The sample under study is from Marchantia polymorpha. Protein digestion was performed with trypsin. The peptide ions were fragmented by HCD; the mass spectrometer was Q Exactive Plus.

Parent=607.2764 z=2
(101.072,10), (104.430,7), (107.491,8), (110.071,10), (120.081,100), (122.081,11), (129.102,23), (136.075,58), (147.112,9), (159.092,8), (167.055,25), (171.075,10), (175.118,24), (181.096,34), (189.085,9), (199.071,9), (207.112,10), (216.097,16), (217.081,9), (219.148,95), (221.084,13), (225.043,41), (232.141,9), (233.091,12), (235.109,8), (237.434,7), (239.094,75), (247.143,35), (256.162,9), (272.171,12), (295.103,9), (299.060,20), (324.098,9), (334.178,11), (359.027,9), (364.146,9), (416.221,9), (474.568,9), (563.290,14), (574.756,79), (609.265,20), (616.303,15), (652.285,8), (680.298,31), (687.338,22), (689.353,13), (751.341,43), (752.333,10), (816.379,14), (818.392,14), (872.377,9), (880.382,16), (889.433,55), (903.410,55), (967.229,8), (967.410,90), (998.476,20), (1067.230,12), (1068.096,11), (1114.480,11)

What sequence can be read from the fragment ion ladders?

Neutral mass 1212.538 Da (precursor m/z 607.2764, 2+).

y series (read from the C-terminus; start 19.018, water plus a proton):
y1 175.118: +156.100 = R
y 609.265: +434.147 = a gap that this step does not resolve
y 680.298: +71.033 = A
y 751.341: +71.043 = A
y 880.382: +129.041 = E
y 967.410: +87.028 = S
y 1114.480: +147.070 = F
MH+ - last y ion: 99.07 = V

b ladder as read from the N-terminus, with a proton (1.007) as the base:
b2 247.143: +246.136 = a gap that may be F + V (this step gives no order)
b3 334.178: +87.035 = S

Partial sequence: VFSEAA<gap 434.147>R.

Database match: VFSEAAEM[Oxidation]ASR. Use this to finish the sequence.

Gap 434.147 -> EM[Oxidation]AS (434.147)
Whole peptide: calculated 1212.544 Da, measured 1212.538.

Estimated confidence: 90%
Fragment matches: 175.118 y1, 609.265 y5, 680.298 y6, 751.341 y7, 880.382 y8, 967.410 y9, 1114.480 y10, 247.143 b2, 334.178 b3, 416.221 y4-CH4SO, 616.303 y6-CH4SO, 687.338 y7-CH4SO, 816.379 y8-CH4SO, 903.410 y9-CH4SO, 219.148 a2, 120.081 immonium F